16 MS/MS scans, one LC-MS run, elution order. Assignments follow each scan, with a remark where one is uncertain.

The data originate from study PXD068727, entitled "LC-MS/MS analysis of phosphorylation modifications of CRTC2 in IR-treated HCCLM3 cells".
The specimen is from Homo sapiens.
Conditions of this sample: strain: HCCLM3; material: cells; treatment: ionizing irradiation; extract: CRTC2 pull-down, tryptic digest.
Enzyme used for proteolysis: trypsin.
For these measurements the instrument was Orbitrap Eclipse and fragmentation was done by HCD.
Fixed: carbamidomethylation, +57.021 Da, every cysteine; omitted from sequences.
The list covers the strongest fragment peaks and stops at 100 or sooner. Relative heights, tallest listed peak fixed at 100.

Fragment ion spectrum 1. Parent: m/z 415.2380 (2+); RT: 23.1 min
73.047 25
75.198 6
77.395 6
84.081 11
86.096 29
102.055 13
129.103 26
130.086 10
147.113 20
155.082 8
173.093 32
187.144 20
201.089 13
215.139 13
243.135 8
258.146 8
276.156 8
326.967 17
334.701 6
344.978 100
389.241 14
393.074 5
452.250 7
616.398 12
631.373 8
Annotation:
147.113 → y1+
276.156 → y2+
389.241 → y3+
215.139 → b2+
129.103 → y1-H2O+
130.086 → y1-NH3+
258.146 → y2-H2O+
187.144 → a2+
84.081 → Imm-K-NH3
86.096 → Imm-L/I
102.055 → Imm-E
Top hit: TIPELEK
Estimated confidence: 98%
Monoisotopic mass: 828.4593 Da; Explained intensity: 40%; Backbone bonds with an ion: 4 of 6; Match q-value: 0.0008; Neutral mass: 828.461 Da

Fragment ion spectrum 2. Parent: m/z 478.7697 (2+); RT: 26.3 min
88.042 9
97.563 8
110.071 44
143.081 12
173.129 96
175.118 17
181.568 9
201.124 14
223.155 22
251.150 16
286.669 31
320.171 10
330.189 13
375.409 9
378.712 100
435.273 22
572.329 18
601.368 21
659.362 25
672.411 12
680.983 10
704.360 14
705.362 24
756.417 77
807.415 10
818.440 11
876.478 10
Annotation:
175.118 → y1+
435.273 → y3+
572.329 → y4+
286.669 → y4++
659.362 → y5+
330.189 → y5++
756.417 → y6+
378.712 → y6++
201.124 → b2+
173.129 → a2+
110.071 → Imm-H
Top hit: TVPSHFIR
Estimated confidence: 99%
Monoisotopic mass: 955.5240 Da; Explained intensity: 69%; Backbone bonds with an ion: 5 of 7; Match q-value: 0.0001; Neutral mass: 955.525 Da

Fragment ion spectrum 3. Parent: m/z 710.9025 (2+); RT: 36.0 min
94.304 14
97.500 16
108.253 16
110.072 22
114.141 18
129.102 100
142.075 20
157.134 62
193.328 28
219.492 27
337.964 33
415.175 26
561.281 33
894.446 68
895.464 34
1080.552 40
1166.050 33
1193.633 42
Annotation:
561.281 → y4+
894.446 → y7+
1080.552 → y9+
1193.633 → y10+
129.102 → y1-H2O+
415.175 → internal YNH
110.072 → Imm-H
Top hit: KVLSVAVYNHYK
Estimated confidence: 90%
Monoisotopic mass: 1419.7874 Da; Explained intensity: 52%; Backbone bonds with an ion: 4 of 11; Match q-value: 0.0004; Neutral mass: 1419.790 Da

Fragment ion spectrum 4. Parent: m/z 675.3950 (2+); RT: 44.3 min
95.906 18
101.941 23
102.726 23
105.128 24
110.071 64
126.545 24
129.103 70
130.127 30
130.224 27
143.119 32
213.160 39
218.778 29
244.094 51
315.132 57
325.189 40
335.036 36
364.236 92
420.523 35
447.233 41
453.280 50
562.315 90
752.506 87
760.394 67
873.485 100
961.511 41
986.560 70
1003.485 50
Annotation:
760.394 → y6+
873.485 → y7+
986.560 → y8+
562.315 → y9++
364.236 → b3+
110.071 → Imm-H
Top hit: LLHIIIDDNKR
Estimated confidence: 90%
Monoisotopic mass: 1348.7827 Da; Explained intensity: 37%; Backbone bonds with an ion: 4 of 10; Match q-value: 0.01; Neutral mass: 1348.775 Da

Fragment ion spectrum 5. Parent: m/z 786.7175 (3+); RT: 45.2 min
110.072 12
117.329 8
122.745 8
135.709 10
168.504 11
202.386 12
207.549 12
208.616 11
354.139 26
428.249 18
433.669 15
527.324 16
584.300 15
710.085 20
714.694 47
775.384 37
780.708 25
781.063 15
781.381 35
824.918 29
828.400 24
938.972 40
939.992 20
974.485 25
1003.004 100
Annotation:
828.400 → y9+
775.384 → y15++
824.918 → y16++
938.972 → y18++
974.485 → y19++
1003.004 → y20++
714.694 → y21+++
354.139 → b3+
780.708 → prec-H2O+++
110.072 → Imm-H
Top hit: TDHGADIVSRPPHFPGGPNSGSR
Estimated confidence: 90%
Monoisotopic mass: 2357.1261 Da; Explained intensity: 62%; Backbone bonds with an ion: 7 of 22; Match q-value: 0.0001; Neutral mass: 2357.131 Da

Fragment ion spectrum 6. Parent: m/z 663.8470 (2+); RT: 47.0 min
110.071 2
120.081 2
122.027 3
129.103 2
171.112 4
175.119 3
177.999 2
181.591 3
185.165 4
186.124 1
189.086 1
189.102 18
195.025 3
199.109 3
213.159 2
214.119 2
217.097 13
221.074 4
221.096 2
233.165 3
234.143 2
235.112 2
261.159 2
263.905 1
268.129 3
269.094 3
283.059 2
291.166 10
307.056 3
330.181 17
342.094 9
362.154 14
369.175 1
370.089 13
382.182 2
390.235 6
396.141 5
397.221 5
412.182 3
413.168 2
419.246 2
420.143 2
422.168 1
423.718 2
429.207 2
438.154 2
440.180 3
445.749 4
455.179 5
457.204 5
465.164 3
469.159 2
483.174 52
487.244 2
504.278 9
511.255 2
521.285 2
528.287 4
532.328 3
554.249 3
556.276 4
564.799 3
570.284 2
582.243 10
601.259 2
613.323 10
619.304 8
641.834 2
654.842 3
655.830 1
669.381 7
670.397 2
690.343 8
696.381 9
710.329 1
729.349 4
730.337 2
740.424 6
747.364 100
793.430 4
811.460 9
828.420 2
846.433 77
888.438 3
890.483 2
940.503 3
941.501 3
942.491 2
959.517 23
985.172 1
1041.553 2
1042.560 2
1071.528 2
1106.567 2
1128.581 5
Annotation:
175.119 → y1+
419.246 → y3+
532.328 → y4+
669.381 → y5+
740.424 → y6+
811.460 → y7+
940.503 → y8+
1041.553 → y9+
521.285 → y9++
1128.581 → y10+
564.799 → y10++
613.323 → y11++
199.109 → b2+
556.276 → y10-NH3++
268.129 → b3-H2O+
369.175 → b4-H2O+
171.112 → a2+
654.842 → prec-H2O++
110.071 → Imm-H
941.501 → y8+ M+1
1042.560 → y9+ M+1
Top hit: TPSTEAAHIMLR
Estimated confidence: 90%
Monoisotopic mass: 1325.6762 Da; Explained intensity: 13%; Backbone bonds with an ion: 10 of 11; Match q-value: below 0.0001; Neutral mass: 1325.679 Da
Likely interfering peptide: VNPFRPGDSEPPPAPGAQR, 3+, precursor 663.67. Ions: b2+ 214.119, y5+ 528.287, y7+ 696.381, y8+ 793.430, y9+ 890.483, y11+ 1106.567

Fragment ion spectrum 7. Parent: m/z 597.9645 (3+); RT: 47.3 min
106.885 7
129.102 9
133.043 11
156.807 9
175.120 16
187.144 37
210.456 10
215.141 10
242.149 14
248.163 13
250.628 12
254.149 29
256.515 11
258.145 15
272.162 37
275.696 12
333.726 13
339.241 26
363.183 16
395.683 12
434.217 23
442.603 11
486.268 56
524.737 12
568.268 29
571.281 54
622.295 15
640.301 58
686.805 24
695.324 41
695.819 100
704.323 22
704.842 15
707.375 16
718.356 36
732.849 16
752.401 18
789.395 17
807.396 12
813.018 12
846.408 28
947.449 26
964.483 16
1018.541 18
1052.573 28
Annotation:
175.120 → y1+
363.183 → y3+
434.217 → y4+
571.281 → y5+
718.356 → y6+
846.408 → y7+
947.449 → y8+
568.268 → y10++
640.301 → y12++
704.323 → y13++
272.162 → b3+
695.324 → y13-H2O++
695.819 → y13-NH3++
254.149 → b3-H2O+
187.144 → internal TI-CO
215.141 → internal TI
242.149 → internal IQ
Top hit: LGTIQSGSTTQFHAGMR
Estimated confidence: 99%
Monoisotopic mass: 1790.8734 Da; Explained intensity: 56%; Backbone bonds with an ion: 11 of 16; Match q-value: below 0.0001; Neutral mass: 1790.872 Da

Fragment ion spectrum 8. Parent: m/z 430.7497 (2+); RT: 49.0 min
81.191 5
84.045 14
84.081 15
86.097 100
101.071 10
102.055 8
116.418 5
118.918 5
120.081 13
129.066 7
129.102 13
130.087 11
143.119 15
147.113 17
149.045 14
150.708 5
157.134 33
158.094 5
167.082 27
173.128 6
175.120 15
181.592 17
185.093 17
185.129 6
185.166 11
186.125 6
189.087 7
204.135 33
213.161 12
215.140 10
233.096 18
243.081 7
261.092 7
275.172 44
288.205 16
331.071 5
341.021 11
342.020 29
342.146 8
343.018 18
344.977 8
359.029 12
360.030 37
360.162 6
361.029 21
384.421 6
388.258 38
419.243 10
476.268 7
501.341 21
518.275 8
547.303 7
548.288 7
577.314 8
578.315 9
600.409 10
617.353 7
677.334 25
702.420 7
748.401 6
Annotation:
147.113 → y1+
204.135 → y2+
275.172 → y3+
388.258 → y4+
501.341 → y5+
600.409 → y6+
261.092 → b2+
360.162 → b3+
129.102 → y1-H2O+
130.087 → y1-NH3+
186.125 → y2-H2O+
243.081 → b2-H2O+
342.146 → b3-H2O+
102.055 → a1+
233.096 → a2+
84.045 → Imm-E-H2O
84.081 → Imm-K-NH3
86.097 → Imm-L/I
Top hit: EMVILAGK
Estimated confidence: 99%
Monoisotopic mass: 859.4837 Da; Explained intensity: 42%; Backbone bonds with an ion: 6 of 7; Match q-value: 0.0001; Neutral mass: 859.485 Da

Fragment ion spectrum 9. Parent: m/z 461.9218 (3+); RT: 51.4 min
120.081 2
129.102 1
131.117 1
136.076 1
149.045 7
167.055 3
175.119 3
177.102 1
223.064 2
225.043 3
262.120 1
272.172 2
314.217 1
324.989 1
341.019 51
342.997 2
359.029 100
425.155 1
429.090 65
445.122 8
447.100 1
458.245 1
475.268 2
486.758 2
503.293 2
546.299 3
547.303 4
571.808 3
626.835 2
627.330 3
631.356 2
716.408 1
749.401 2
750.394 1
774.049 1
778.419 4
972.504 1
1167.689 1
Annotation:
175.119 → y1+
503.293 → y4+
631.356 → y5+
778.419 → y6+
458.245 → y7++
972.504 → y8+
486.758 → y8++
571.808 → y10++
626.835 → y11-H2O++
627.330 → y11-NH3++
120.081 → Imm-F
Top hit: LQGIGHFQNTIR
Estimated confidence: 90%
Monoisotopic mass: 1382.7419 Da; Explained intensity: 9%; Backbone bonds with an ion: 7 of 11; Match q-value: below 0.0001; Neutral mass: 1382.744 Da

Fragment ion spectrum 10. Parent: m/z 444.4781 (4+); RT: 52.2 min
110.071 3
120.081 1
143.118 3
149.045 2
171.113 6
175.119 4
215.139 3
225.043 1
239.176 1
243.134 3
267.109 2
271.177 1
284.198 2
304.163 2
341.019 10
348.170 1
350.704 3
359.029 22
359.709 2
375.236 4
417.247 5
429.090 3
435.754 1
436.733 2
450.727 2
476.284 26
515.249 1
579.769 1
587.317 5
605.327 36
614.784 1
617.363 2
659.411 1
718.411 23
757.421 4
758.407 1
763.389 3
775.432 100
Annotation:
175.119 → y1+
304.163 → y2+
417.247 → y3+
617.363 → y5+
267.109 → b2+
763.389 → b6+
450.727 → b7++
515.249 → b8++
579.769 → b9++
348.170 → b3-H2O+
110.071 → Imm-H
120.081 → Imm-F
Top hit: HEVHFLHEESILER
Estimated confidence: 90%
Monoisotopic mass: 1773.8798 Da; Explained intensity: 9%; Backbone bonds with an ion: 8 of 13; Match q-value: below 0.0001; Neutral mass: 1773.883 Da
Likely interfering peptide: IGLETSLR, 2+, precursor 444.76. Ions: b2+ 171.113, b3+ 284.198, y3+ 375.236, y4+ 476.284, y5+ 605.327, y6+ 718.411, y7+ 775.432

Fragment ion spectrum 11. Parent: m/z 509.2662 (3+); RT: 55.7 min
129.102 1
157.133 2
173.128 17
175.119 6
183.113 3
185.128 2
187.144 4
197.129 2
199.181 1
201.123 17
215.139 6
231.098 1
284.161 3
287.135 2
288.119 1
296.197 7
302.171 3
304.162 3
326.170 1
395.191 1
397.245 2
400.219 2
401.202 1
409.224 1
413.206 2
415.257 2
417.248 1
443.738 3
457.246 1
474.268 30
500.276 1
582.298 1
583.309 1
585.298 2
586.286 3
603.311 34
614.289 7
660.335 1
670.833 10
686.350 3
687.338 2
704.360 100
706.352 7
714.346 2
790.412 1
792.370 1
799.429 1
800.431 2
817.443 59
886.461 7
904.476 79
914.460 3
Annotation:
175.119 → y1+
500.276 → b5+
704.360 → b7+
817.443 → b8+
686.350 → b7-H2O+
799.429 → b8-H2O+
Top hit: SVLEAGFLYGQWR
Estimated confidence: 25%
Lower-ranked matches: LALGGCTNRPFYR via the M+1 peak 25%
Neutral mass: 1524.777 Da
Likely interfering peptide: ISITEGIER, 2+, precursor 509.28. Ions: b2+ 201.123, y2+ 304.162, b4+ 415.257, y3+ 417.248, y4+ 474.268, y5+ 603.311, y8+ 904.476

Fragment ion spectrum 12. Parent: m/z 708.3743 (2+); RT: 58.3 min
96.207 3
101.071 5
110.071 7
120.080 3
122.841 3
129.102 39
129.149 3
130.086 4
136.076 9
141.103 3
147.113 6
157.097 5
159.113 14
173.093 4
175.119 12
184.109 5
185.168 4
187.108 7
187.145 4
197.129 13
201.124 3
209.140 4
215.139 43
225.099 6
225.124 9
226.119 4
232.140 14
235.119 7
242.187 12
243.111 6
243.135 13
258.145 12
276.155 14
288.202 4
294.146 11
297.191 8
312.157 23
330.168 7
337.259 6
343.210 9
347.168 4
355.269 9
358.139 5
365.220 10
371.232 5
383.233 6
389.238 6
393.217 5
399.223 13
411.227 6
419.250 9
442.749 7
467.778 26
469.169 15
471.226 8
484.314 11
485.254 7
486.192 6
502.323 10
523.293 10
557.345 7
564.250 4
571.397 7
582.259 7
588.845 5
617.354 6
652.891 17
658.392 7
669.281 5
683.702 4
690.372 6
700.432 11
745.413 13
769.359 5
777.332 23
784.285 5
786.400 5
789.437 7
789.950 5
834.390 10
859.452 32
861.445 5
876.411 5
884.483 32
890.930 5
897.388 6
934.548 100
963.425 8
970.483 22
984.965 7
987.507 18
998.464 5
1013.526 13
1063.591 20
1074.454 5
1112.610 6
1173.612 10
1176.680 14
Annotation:
147.113 → y1+
276.155 → y2+
389.238 → y3+
502.323 → y4+
617.354 → y5+
745.413 → y6+
859.452 → y7+
987.507 → y8+
1173.612 → y10+
243.135 → b2+
330.168 → b3+
129.102 → y1-H2O+
130.086 → y1-NH3+
258.145 → y2-H2O+
371.232 → y3-H2O+
484.314 → y4-H2O+
970.483 → y8-NH3+
485.254 → y8-H2O++
225.124 → b2-H2O+
312.157 → b3-H2O+
411.227 → b4-H2O+
897.388 → b8-NH3+
215.139 → a2+
486.192 → internal QNQD
101.071 → Imm-Q
Top hit: ELSVQNQDLIEK
Estimated confidence: 99%
Monoisotopic mass: 1414.7304 Da; Explained intensity: 33%; Backbone bonds with an ion: 10 of 11; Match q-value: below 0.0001; Neutral mass: 1414.734 Da

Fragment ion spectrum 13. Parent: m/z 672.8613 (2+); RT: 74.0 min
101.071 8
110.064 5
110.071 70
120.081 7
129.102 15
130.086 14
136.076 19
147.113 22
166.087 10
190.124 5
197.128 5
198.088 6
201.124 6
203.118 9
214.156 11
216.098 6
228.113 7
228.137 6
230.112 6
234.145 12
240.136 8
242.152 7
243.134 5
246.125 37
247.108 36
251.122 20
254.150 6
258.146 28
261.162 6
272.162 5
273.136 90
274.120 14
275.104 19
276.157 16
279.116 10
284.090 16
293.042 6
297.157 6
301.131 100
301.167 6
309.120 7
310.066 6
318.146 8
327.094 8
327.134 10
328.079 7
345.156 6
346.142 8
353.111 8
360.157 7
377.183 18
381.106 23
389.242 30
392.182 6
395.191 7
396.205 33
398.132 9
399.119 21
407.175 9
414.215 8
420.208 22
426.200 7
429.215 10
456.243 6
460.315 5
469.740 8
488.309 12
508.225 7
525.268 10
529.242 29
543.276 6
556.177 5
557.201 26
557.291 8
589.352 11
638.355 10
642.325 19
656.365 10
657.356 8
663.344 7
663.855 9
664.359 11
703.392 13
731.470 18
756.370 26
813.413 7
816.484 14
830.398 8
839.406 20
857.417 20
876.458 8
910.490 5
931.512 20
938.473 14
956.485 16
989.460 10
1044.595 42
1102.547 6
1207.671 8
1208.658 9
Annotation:
147.113 → y1+
276.157 → y2+
389.242 → y3+
488.309 → y4+
589.352 → y5+
816.484 → y7+
931.512 → y8+
1044.595 → y9+
1207.671 → y10+
301.131 → b2+
414.215 → b3+
529.242 → b4+
642.325 → b5+
756.370 → b6+
857.417 → b7+
429.215 → b7++
956.485 → b8+
129.102 → y1-H2O+
130.086 → y1-NH3+
258.146 → y2-H2O+
396.205 → b3-H2O+
839.406 → b7-H2O+
420.208 → b7-H2O++
938.473 → b8-H2O+
469.740 → b8-H2O++
273.136 → a2+
663.855 → prec-H2O++
198.088 → internal NT-H2O
201.124 → internal TV
216.098 → internal NT
228.137 → internal IN
243.134 → internal LE
392.182 → internal YLD
456.243 → internal LDIN
110.071 → Imm-H
136.076 → Imm-Y
664.359 → prec-H2O++ M+1
Top hit: HYLDINTVLEK
Estimated confidence: 99%
Monoisotopic mass: 1343.7085 Da; Explained intensity: 55%; Backbone bonds with an ion: 10 of 10; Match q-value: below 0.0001; Neutral mass: 1343.708 Da

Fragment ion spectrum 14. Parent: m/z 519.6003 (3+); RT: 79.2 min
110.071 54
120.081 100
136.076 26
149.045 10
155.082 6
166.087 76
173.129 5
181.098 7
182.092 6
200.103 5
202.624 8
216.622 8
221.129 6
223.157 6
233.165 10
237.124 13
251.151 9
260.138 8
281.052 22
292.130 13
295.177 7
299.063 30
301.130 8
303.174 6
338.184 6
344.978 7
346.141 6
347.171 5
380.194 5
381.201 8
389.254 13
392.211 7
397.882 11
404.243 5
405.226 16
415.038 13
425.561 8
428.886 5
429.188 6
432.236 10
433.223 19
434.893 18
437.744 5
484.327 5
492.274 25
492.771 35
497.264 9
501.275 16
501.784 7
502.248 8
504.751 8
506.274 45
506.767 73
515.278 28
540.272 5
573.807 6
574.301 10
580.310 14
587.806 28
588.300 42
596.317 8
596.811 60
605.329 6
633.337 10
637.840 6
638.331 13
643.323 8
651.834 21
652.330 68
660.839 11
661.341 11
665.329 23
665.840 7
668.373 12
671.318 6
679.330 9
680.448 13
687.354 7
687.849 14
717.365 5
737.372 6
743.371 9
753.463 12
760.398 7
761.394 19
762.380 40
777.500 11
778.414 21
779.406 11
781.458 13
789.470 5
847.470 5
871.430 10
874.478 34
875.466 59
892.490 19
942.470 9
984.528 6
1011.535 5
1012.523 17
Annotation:
303.174 → y2+
643.323 → y6+
492.274 → y9++
633.337 → y12++
292.130 → b3+
687.354 → b7+
1011.535 → b10+
136.076 → Imm-Y
Top hit: GAYQPGLVQPGADQR
Estimated confidence: 85%
Monoisotopic mass: 1555.7743 Da; Explained intensity: 6%; Backbone bonds with an ion: 6 of 14; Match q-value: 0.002; Neutral mass: 1555.779 Da

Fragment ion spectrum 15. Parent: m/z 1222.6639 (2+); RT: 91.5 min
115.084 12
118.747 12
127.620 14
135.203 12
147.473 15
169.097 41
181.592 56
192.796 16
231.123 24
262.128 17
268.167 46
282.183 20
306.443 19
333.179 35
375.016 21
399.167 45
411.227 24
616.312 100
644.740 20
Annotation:
333.179 → y3+
616.312 → y5+
268.167 → b3+
282.183 → internal PAI
399.167 → internal PWD
411.227 → internal PAIE
Top hit: VPAIEENLLDDKHLLKPWDAK
Estimated confidence: 60%
Neutral mass: 2443.313 Da

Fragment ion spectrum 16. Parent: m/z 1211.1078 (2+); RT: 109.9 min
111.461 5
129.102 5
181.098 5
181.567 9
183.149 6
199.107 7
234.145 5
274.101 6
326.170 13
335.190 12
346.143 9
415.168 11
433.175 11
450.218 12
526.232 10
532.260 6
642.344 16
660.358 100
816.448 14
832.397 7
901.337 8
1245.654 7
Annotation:
234.145 → y2+
335.190 → y3+
450.218 → y4+
660.358 → y6+
816.448 → y8+
1245.654 → y12+
346.143 → b3+
129.102 → y1-H2O+
642.344 → y6-H2O+
526.232 → b5-H2O+
181.098 → internal PT-H2O
199.107 → internal PT
326.170 → internal PLD
433.175 → internal SPTM[Oxidation]
Top hit: [Gln->pyro-Glu]-QFSPTM[Oxidation]SPTLSSITQGVPLDTSK
Estimated confidence: 90%
Monoisotopic mass: 2420.1781 Da; Explained intensity: 80%; Backbone bonds with an ion: 7 of 22; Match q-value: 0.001; Neutral mass: 2420.201 Da